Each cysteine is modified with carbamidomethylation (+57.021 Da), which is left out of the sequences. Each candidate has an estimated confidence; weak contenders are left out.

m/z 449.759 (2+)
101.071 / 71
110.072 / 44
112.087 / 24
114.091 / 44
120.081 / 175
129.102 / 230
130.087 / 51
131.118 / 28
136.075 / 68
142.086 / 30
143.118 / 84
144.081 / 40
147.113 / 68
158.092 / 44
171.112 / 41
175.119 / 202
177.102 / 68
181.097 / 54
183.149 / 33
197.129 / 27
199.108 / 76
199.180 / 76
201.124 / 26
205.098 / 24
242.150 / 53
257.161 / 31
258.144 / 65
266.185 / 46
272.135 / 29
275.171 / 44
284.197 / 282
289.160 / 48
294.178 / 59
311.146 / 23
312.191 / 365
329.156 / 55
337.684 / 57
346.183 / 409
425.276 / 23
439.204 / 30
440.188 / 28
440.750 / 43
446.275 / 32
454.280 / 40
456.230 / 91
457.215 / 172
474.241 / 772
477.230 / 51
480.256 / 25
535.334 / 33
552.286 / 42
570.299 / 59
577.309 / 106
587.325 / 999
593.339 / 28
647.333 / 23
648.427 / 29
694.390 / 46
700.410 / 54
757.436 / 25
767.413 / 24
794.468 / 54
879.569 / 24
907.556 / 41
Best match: (fo)-IGLIQGNR
Probability: 0.90
Modified residues: formylation on the N-terminus
Chemical formula: C38H67N13O12
Theoretical neutral mass: 897.5032 Da
Explained intensity: 68%
Bonds covered: 7 of 7
Protein's organism: Mus musculus
Fragment ions: y1+ 175.119; y2+ 289.160; y3+ 346.183; y4+ 474.241; y5+ 587.325; y6+ 700.410; y7+ 757.436; b1+ 142.086; b2+ 199.108; b3+ 312.191; b4+ 425.276; y1-NH3+ 158.092; y2-NH3+ 272.135; y3-NH3+ 329.156; y4-H2O+ 456.230; y4-NH3+ 457.215; y5-NH3+ 570.299; b2-H2O+ 181.097; b3-H2O+ 294.178; a1+ 114.091; a2+ 171.112; a3+ 284.197; precursor-H2O++ 440.750; internal IQ 242.150; immonium Q 101.071; immonium R-NH3 112.087

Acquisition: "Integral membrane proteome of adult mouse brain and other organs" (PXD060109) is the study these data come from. The sample analysed here came from Mus musculus. Experimental condition: genotype: wild type; material: skeletal muscle; extract: integral membrane fraction (carbonate-extracted); time: adult. Enzyme used for proteolysis: trypsin.